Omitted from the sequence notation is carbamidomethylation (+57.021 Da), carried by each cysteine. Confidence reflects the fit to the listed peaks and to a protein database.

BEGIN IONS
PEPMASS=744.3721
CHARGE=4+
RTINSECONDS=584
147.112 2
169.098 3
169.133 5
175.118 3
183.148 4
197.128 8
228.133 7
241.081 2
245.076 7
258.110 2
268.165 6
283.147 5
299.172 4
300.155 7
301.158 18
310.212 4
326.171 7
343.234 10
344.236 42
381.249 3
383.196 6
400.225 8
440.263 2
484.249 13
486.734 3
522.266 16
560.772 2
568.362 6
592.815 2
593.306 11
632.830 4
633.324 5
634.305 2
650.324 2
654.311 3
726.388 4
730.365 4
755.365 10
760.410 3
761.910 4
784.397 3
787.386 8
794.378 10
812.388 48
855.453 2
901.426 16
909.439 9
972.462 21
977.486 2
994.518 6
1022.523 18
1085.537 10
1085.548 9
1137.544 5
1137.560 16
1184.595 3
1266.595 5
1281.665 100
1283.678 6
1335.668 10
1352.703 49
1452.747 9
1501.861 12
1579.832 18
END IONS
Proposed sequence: RPETPSSGPLDEEGAVAPVLANGHAPYSR (high)
Mods: none
Theoretical neutral mass: 2973.4581 Da
Matched intensity: 74%
Cleavages seen: 21 of 28
Measured neutral mass: 2973.459 Da
Residues the ladder does not order: R1-T4, P5-S7, P26-S28
Peak identities:
* 1281.67 = y12
* 1352.70 = y13
* 812.39 = b8
* 972.46 = y9
* 1022.52 = b10
* 1579.83 = y16
* 522.27 = y4
* 901.43 = y8
* 1137.56 = b11
* 484.25 = b4
* 593.31 = y5
* 755.37 = b7
* 794.38 = b8-H2O
* 1335.67 = y13-NH3
* 1085.54 = b22-H2O++
* 1085.55 = y10
* 909.44 = b9
* 787.39 = y7
* 197.13 = internal PV
* 228.13 = internal GAV
* 326.17 = internal PLD
* 245.08 = internal DE
* 268.17 = internal GPL
* 169.13 = internal PV-CO
* 1266.60 = b12
* 632.83 = y12-NH3++
* 310.21 = internal PVL
* 730.37 = y6
* 726.39 = y14++
* 761.91 = y15++
* 299.17 = internal LAN
* 486.73 = y9++
* 784.40 = a8
* 175.12 = y1
* 381.25 = internal APVL
* 169.10 = internal AP
* 650.32 = b6-H2O
* 258.11 = internal EGA
* 560.77 = b11-NH3++
* 592.82 = y11++

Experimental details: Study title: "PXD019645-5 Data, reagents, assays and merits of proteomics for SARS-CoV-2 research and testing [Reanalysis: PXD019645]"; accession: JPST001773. The digesting enzyme was trypsin. The measurements were made on Orbitrap Fusion Lumos.